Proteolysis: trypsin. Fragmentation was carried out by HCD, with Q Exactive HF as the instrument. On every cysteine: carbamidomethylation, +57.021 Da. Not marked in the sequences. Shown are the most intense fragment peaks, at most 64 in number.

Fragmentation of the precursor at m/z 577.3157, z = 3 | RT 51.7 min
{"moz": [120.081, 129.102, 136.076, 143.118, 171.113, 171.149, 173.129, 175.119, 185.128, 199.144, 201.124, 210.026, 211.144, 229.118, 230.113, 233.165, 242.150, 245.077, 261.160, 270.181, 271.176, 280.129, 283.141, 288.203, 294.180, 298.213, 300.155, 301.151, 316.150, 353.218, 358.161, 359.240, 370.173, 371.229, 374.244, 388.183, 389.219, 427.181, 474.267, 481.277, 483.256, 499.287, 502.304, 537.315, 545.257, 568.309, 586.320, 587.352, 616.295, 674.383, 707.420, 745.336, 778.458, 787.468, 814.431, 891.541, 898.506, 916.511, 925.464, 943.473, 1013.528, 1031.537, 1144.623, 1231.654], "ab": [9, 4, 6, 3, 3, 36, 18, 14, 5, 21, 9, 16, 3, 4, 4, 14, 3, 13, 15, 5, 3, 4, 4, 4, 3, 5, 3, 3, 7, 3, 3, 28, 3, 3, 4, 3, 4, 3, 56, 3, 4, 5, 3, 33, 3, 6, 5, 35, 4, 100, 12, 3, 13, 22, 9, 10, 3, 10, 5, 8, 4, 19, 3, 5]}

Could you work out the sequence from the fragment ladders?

The precursor ion at m/z 577.3157 carries charge 3+, so its neutral mass is 1728.925 Da.

With water plus a proton (19.018) as the starting point, the y ladder from the C-terminus reads:
y1 175.119: +156.101 = R
y2 288.203: +113.084 = L/I
y3 359.240: +71.037 = A
y4 474.267: +115.027 = possibly D
y5 587.352: +113.085 = L/I
y6 674.383: +87.031 = S
y7 787.468: +113.085 = L/I
y8 916.511: +129.043 = E
y9 1031.537: +115.026 = D
y10 1144.623: +113.086 = L/I
y11 1231.654: +87.031 = S
Gap between the last y ion and the whole peptide (MH+): 498.28 = unidentified residues

b series | from N-terminus | start H+ (1.007):
b2 199.144: +198.137 = possibly V + V
b3 270.181: +71.037 = A
b4 371.229: +101.048 = T
b5 499.287: +128.058 = Q
b6 586.320: +87.033 = S
b8 814.431: +228.111 = maybe D + L/I, or E + V, or M + P; order not shown
b9 943.473: +129.042 = E

So far the sequence reads {198.137}ATQSLDELSL{115.027}ALR, with masses in place of the unread parts. Each L may be isoleucine.

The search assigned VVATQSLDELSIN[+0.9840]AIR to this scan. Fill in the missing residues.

198.137 = VV (calculated 198.137)
115.027 = N[+0.9840] (calculated 115.027)
Its calculated mass is 1728.926 Da, and the precursor gives 1728.925.

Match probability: 99%
Peak assignments: 175.119 (y1); 288.203 (y2); 359.240 (y3); 474.267 (y4); 587.352 (y5); 294.180 (y5++); 674.383 (y6); 787.468 (y7); 916.511 (y8); 1031.537 (y9); 1144.623 (y10); 1231.654 (y11); 199.144 (b2); 270.181 (b3); 371.229 (b4); 499.287 (b5); 586.320 (b6); 814.431 (b8); 943.473 (b9); 271.176 (y2-NH3); 898.506 (y8-H2O); 1013.528 (y9-H2O); 353.218 (b4-H2O); 481.277 (b5-H2O); 568.309 (b6-H2O); 925.464 (b9-H2O); 171.149 (a2); 143.118 (VA-CO internal); 171.113 (VA internal); 173.129 (SL-CO internal); 185.128 (AI internal); 201.124 (SL internal); 229.118 (LD internal); 230.113 (TQ internal); 245.077 (DE internal); 283.141 (ATQ-H2O internal); 300.155 (IN[+0.9840]A internal); 301.151 (ATQ internal); 316.150 (SLD internal); 358.161 (LDE internal); 388.183 (ATQS internal)